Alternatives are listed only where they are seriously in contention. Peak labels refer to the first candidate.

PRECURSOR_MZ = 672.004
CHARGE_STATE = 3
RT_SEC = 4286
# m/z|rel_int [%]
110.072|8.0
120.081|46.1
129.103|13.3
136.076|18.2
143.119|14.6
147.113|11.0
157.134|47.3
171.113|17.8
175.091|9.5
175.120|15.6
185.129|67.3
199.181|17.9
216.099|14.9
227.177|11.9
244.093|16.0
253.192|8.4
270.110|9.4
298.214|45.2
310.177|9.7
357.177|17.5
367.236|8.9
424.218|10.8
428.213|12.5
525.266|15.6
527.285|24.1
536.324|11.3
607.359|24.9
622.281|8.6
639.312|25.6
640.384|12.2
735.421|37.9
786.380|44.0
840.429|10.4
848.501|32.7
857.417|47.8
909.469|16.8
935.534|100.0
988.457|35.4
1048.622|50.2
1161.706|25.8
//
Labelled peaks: immonium F 120.081, y1-H2O 129.103, immonium Y 136.076, a2 143.119, y1 147.113, b2 171.113, y2 310.177, INE internal 357.177, y3 424.218, AINE internal 428.213, y4 525.266, b5 527.285, y5-NH3 622.281, y5 639.312, y6 786.380, y7 857.417, b9-H2O 909.469, y8 988.457
Proposed sequence: VAINEIAESVMAFNTNYK (confidence 70%) / VAINELAESVMAFNTNYK (confidence 30%)

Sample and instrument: The digest was prepared with trypsin. Fragmentation mode: HCD.